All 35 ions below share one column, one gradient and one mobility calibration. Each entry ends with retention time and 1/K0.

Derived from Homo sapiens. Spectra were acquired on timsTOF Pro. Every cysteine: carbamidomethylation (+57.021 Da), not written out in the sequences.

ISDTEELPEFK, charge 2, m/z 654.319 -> 1/K0 0.893, RT 69.3 min
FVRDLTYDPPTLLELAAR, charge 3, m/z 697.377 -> 1/K0 0.893, RT 98.0 min
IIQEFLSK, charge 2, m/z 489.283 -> 1/K0 0.812, RT 63.0 min
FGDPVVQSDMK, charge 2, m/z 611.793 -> 1/K0 0.899, RT 57.9 min
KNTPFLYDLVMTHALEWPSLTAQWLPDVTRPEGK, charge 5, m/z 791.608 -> 1/K0 0.988, RT 113.6 min
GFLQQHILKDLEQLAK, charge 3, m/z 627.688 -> 1/K0 0.882, RT 96.9 min
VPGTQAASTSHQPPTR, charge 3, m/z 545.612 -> 1/K0 0.834, RT 32.4 min
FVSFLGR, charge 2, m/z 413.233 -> 1/K0 0.760, RT 70.0 min
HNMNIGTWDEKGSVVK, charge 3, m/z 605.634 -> 1/K0 0.869, RT 53.2 min
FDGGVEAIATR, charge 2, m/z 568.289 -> 1/K0 0.864, RT 57.8 min
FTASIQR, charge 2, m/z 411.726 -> 1/K0 0.748, RT 38.6 min
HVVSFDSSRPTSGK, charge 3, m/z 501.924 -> 1/K0 0.806, RT 32.8 min
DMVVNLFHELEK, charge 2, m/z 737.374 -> 1/K0 1.059, RT 98.2 min
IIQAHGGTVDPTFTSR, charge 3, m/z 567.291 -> 1/K0 0.790, RT 51.6 min
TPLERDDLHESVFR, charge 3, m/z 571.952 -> 1/K0 0.830, RT 57.0 min
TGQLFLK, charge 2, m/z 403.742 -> 1/K0 0.758, RT 49.7 min
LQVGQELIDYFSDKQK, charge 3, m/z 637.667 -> 1/K0 0.908, RT 95.4 min
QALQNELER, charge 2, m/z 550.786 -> 1/K0 0.881, RT 43.9 min
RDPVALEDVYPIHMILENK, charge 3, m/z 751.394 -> 1/K0 0.983, RT 96.3 min
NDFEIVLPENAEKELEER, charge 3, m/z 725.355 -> 1/K0 0.886, RT 93.0 min
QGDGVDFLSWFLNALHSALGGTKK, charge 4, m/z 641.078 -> 1/K0 0.892, RT 118.8 min
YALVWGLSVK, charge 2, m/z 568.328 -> 1/K0 0.903, RT 92.8 min
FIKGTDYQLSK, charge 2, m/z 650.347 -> 1/K0 0.933, RT 46.1 min
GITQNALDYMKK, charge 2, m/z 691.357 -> 1/K0 0.990, RT 60.3 min
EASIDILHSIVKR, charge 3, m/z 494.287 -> 1/K0 0.783, RT 73.4 min
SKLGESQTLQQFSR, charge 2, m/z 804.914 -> 1/K0 1.036, RT 51.0 min
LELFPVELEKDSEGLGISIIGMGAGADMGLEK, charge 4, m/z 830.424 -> 1/K0 1.043, RT 114.5 min
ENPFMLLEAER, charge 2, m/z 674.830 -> 1/K0 0.956, RT 95.0 min
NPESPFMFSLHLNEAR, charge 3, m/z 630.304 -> 1/K0 0.906, RT 91.4 min
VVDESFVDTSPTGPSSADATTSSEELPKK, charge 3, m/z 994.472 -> 1/K0 1.003, RT 68.9 min
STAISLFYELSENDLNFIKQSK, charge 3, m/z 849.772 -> 1/K0 1.054, RT 111.4 min
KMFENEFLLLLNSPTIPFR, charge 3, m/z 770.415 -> 1/K0 0.981, RT 111.4 min
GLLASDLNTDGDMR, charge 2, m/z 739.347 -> 1/K0 1.004, RT 71.1 min
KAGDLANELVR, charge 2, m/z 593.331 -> 1/K0 0.884, RT 49.2 min
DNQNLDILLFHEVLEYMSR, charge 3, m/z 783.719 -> 1/K0 0.922, RT 116.6 min